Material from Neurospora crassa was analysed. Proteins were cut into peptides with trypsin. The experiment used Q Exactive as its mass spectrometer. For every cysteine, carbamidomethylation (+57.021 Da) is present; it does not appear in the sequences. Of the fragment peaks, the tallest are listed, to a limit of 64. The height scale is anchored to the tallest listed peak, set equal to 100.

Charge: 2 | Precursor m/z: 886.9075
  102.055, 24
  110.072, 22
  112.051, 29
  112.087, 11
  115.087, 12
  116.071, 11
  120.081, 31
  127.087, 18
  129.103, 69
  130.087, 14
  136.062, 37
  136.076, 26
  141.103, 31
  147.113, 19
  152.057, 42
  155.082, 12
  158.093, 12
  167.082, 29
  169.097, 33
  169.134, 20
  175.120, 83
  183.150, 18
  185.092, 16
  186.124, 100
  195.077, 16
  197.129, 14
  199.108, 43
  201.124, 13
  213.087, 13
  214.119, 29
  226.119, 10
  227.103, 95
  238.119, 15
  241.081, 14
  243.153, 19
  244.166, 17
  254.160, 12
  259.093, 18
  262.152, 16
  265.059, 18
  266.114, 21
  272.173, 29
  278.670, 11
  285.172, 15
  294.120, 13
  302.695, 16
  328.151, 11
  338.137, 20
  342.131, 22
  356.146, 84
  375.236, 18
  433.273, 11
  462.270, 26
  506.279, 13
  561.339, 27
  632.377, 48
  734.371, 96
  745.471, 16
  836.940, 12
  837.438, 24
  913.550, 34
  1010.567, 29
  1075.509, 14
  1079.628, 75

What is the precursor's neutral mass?
Multiplying (m/z − 1.00728) by 2 gives a neutral mass of 1771.800 Da.

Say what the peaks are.
int EPE: 356.146
y1: 175.120
y11-H3PO4: 1079.628
y6: 632.377
y9: 913.550
y5: 561.339
y4: 462.270
E immonium: 102.055
b3: 338.137
y3: 375.236
b2: 241.081
a2: 213.087
y1-NH3: 158.093
R-NH3 immonium: 112.087

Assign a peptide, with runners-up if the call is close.
[Gln->pyro-Glu]-QEPEEPS[Phospho]PALAVSSIR 99%